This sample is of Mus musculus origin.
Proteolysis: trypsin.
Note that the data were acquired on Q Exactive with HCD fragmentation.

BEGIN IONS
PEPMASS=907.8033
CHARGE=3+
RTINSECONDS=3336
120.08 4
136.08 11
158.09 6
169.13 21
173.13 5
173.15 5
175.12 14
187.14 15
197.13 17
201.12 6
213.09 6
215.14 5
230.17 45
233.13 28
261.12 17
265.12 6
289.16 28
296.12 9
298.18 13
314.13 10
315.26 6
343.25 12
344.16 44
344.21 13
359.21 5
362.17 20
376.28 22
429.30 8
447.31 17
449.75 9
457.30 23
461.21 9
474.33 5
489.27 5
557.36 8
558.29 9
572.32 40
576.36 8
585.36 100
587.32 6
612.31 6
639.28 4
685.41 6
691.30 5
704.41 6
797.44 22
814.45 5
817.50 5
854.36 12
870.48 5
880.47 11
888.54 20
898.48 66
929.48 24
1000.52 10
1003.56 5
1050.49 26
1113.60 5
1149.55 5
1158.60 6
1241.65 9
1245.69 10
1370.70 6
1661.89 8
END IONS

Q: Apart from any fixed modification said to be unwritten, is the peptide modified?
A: Yes, the peptide carries a TMT 6/10/11-plex tag on the N-terminus.

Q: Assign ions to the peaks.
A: [(136.08, "imm Y"), (158.09, "y1-NH3"), (169.13, "int. VP-CO"), (173.13, "int. TV-CO"), (175.12, "y1"), (187.14, "int. TI-CO"), (197.13, "int. VP"), (201.12, "int. TV"), (213.09, "int. PD"), (215.14, "int. TI"), (230.17, "cleaved tag"), (233.13, "int. PY-CO"), (261.12, "int. PY"), (265.12, "int. YT"), (289.16, "y3"), (296.12, "int. PDT-H2O"), (314.13, "int. PDT"), (344.16, "int. TPY-H2O"), (344.21, "b1"), (362.17, "int. TPY"), (429.30, "a2"), (457.30, "b2"), (461.21, "y5"), (557.36, "a3"), (585.36, "b3"), (691.30, "y7"), (797.44, "b5"), (854.36, "y8"), (870.48, "a6"), (880.47, "b6-H2O"), (898.48, "b6"), (1050.49, "y10"), (1149.55, "y11"), (1158.60, "b8"), (1241.65, "b9-H2O")]

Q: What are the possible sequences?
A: (+229.16)-NLQPDTPYTITVVPVYTEGDGGR
Confidence: 99%
Alternative assignments: none in contention

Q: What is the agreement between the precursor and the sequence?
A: Since the calculated m/z is 907.8026, the error works out to +0.8 ppm.

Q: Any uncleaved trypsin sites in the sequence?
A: It has none.